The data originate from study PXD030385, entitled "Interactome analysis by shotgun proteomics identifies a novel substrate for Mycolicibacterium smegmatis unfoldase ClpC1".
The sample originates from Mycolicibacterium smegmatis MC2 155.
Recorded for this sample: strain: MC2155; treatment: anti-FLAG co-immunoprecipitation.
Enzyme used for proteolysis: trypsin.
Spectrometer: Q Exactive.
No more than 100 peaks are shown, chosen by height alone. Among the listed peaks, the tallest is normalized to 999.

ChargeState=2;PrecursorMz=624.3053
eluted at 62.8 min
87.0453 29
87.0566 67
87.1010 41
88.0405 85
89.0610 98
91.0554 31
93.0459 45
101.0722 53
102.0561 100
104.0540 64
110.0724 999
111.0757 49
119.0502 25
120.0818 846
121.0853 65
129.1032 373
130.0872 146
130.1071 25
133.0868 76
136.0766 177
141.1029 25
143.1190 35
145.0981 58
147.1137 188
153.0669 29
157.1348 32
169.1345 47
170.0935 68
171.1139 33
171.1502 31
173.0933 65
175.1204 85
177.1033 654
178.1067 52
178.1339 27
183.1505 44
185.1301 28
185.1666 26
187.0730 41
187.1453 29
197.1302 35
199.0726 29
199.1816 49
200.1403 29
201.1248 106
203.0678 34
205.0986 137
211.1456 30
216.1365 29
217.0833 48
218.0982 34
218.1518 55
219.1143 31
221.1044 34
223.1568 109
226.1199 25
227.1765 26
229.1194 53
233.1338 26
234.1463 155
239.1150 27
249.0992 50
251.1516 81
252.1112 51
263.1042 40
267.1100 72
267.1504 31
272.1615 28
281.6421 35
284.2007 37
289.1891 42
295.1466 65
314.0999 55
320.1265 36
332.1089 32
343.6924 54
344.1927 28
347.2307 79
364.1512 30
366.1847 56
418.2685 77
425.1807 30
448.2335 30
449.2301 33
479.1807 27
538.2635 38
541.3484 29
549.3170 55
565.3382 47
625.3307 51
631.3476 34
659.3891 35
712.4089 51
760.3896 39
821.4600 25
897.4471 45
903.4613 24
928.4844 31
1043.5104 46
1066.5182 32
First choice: GFDSEFFALSK
Reliability: very strong, 99%
Modifications: none; Calculated monoisotopic mass: 1246.5870 Da; Precursor error: +7.2 ppm; Share of listed intensity explained: 44%; Measured neutral mass: 1246.596 Da
Marked peaks: 120.08 -> imm F; 177.10 -> a2; 129.10 -> y1-H2O; 147.11 -> y1; 234.15 -> y2; 130.09 -> y1-NH3; 205.10 -> b2; 102.06 -> imm E; 88.04 -> imm D; 347.23 -> y3; 418.27 -> y4; 121.09 -> imm F M+1; 366.18 -> internal FFA; 314.10 -> internal DSE-H2O; 178.11 -> a2 M+1; 712.41 -> y6; 565.34 -> y5; 1043.51 -> y9; 320.13 -> b3; 332.11 -> internal DSE; 928.48 -> y8; 364.15 -> internal SEF; 216.14 -> y2-H2O; 272.16 -> internal ALS; 479.18 -> internal FDSE; 130.11 -> y1-H2O M+1